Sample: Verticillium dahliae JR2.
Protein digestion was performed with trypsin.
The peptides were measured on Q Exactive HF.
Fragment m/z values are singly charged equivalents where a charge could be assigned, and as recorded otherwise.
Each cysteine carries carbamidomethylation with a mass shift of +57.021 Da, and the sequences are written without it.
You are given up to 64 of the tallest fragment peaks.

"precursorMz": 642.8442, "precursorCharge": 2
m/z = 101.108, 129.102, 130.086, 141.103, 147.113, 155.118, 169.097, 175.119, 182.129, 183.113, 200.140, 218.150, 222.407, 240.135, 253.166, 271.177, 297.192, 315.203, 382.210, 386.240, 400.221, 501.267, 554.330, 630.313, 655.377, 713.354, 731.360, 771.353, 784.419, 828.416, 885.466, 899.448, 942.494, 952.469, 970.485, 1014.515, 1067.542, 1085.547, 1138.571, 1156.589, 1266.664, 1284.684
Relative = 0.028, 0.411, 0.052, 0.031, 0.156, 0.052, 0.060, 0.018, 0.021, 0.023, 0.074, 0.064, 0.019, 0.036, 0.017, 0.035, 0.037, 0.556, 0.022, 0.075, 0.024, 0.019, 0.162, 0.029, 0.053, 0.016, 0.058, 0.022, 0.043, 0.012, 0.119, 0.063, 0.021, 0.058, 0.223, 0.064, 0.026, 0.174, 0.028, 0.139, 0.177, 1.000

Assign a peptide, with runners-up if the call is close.
KAAETETPAAPAK
Conf.: 99%

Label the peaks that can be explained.
147.11 -> y(1); 218.15 -> y(2); 315.20 -> y(3); 386.24 -> y(4); 554.33 -> y(6); 655.38 -> y(7); 784.42 -> y(8); 885.47 -> y(9); 1014.52 -> y(10); 1085.55 -> y(11); 1156.59 -> y(12); 200.14 -> b(2); 271.18 -> b(3); 400.22 -> b(4); 501.27 -> b(5); 630.31 -> b(6); 731.36 -> b(7); 828.42 -> b(8); 899.45 -> b(9); 970.49 -> b(10); 1067.54 -> b(11); 1138.57 -> b(12); 129.10 -> y(1)-H2O; 130.09 -> y(1)-NH3; 297.19 -> y(3)-H2O; 182.13 -> b(2)-H2O; 183.11 -> b(2)-NH3; 253.17 -> b(3)-H2O; 382.21 -> b(4)-H2O; 713.35 -> b(7)-H2O; 952.47 -> b(10)-H2O; 101.11 -> a(1); 942.49 -> a(10); 1284.68 -> parent; 141.10 -> int(PA-CO); 169.10 -> int(PA); 240.14 -> int(PAA)

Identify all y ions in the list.
y1, y2, y3, y4, y6, y7, y8, y9, y10, y11 and y12.

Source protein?
Meiotic expression up-regulated protein 6 PH domain-containing protein (VDGE_06856, A0A444S836), residues 382 to 394; the same sequence is also encoded elsewhere (other genes: 1).

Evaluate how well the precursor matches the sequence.
The mass error is +1.3 ppm, as the calculated m/z is 642.8433.